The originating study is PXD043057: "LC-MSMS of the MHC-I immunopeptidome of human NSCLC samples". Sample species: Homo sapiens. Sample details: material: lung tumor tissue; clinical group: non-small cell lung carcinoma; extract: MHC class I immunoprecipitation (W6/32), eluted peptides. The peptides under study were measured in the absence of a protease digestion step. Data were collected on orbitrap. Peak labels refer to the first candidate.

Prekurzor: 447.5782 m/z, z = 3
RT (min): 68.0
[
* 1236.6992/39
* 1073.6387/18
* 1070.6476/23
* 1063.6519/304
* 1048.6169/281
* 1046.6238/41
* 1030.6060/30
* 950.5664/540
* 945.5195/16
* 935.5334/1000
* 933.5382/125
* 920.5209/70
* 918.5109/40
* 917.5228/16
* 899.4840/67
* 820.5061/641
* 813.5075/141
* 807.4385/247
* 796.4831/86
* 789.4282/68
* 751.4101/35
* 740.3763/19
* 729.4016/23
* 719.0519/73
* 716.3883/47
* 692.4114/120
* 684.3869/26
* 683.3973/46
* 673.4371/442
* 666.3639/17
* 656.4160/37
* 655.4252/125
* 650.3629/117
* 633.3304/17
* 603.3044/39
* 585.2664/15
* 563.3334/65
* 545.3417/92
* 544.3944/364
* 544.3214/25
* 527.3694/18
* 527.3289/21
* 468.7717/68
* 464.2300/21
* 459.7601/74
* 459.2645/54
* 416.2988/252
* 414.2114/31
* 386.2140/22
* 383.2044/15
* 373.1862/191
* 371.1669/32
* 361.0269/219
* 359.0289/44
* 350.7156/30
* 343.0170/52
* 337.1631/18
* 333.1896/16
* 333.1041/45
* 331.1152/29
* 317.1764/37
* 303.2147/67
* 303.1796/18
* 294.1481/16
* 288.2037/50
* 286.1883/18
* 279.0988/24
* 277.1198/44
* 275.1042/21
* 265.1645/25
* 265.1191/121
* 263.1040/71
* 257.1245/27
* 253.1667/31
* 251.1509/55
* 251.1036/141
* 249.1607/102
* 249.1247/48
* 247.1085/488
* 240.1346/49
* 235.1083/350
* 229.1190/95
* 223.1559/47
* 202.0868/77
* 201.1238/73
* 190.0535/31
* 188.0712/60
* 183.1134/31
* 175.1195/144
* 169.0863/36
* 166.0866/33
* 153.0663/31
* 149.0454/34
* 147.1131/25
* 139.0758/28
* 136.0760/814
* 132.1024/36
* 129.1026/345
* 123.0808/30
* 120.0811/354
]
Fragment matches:
- Imm-F, 120.08
- y1-H2O, 129.10
- Imm-Y, 136.08
- y1, 147.11
- ID-CO internal, 201.12
- ID internal, 229.12
- DF-CO internal, 235.11
- FE-CO internal, 249.12
- DF internal, 263.10
- a2, 265.12
- b2-H2O, 275.10
- FE internal, 277.12
- y2-NH3, 286.19
- y2, 303.21
- y3, 416.30
- y7-H2O^2+, 459.26
- y7-NH3^2+, 459.76
- EKIR internal, 527.33
- y4-NH3, 527.37
- y4, 544.39
- y5-H2O, 655.43
- y5-NH3, 656.42
- y5, 673.44
- y6, 820.51
- y7-H2O, 917.52
- y7-NH3, 918.51
- y7, 935.53
- y8-H2O, 1030.61
- y8, 1048.62
Putative IDs:
  EYIDFEKIRK (prob. 99%)
Mods: none
Cleavages seen: 8 of 9
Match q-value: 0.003
Residues the ladder does not order: E1-Y2